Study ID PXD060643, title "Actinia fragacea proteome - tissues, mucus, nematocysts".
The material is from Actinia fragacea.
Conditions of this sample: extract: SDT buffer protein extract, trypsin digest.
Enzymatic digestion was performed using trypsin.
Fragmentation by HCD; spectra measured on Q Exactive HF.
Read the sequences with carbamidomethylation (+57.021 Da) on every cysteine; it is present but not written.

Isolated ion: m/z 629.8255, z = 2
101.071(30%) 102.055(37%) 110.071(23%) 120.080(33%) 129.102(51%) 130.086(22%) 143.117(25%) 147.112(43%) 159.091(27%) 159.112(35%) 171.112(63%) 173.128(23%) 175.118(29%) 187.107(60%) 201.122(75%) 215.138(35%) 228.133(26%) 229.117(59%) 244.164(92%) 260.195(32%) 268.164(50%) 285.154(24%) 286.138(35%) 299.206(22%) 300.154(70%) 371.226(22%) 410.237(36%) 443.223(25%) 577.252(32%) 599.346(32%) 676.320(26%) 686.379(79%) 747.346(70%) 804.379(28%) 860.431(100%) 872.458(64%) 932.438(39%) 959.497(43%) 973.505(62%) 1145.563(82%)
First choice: IGEVLNEEDLK, confident
Mods: none
Share of listed intensity explained: 38%
Backbone bonds with an ion: 7 of 10
Source protein: Programmed cell death protein 4 (LOC116296343, A0A6P8HUW4)
Measured neutral mass: 1257.636 Da
Assignments:
- y7, 860.431
- y10, 1145.563
- b3, 300.154
- y6, 747.346
- b2, 171.112
- y1-H2O, 129.102
- y1, 147.112
- y8, 959.497
- imm E, 102.055
- int. GEV, 286.138
- y2, 260.195
- a2, 143.117
- y1-NH3, 130.086